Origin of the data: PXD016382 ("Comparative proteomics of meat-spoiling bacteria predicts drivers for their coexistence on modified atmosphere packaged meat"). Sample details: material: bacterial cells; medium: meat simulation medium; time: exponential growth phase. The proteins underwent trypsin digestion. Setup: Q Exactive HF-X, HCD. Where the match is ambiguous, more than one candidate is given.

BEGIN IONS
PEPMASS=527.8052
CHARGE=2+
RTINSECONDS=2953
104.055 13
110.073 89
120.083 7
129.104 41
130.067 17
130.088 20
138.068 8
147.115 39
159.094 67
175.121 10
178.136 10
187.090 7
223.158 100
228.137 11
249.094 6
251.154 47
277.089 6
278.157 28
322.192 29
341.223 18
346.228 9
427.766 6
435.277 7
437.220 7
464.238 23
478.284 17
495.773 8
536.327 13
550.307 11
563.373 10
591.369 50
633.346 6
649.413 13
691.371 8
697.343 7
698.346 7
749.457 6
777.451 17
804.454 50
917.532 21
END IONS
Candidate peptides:
1. HILNIWMK [confident, 99%]
Elemental formula: C50H79N13O10S | Matched intensity: 79% | Protein match: cysteine desulfurase (CKN69_11455, A0A7Z8CYH2) | Protein positions: 294-301 | Species: Carnobacterium divergens | Order not shown by the fragments: none
Marked peaks: 104.055 [Imm-M]; 110.073 [Imm-H]; 129.104 [y(1)-H2O]; 130.088 [y(1)-NH3]; 147.115 [y(1)]; 159.094 [Imm-W]; 223.158 [a(2)]; 228.137 [int. LN]; 251.154 [b(2)]; 278.157 [y(2)]; 341.223 [int. ILN]; 346.228 [b(3)-H2O]; 464.238 [y(3)]; 478.284 [b(4)]; 563.373 [a(5)]; 591.369 [b(5)]; 691.371 [y(5)]; 749.457 [a(6)]; 777.451 [b(6)]; 804.454 [y(6)]; 917.532 [y(7)]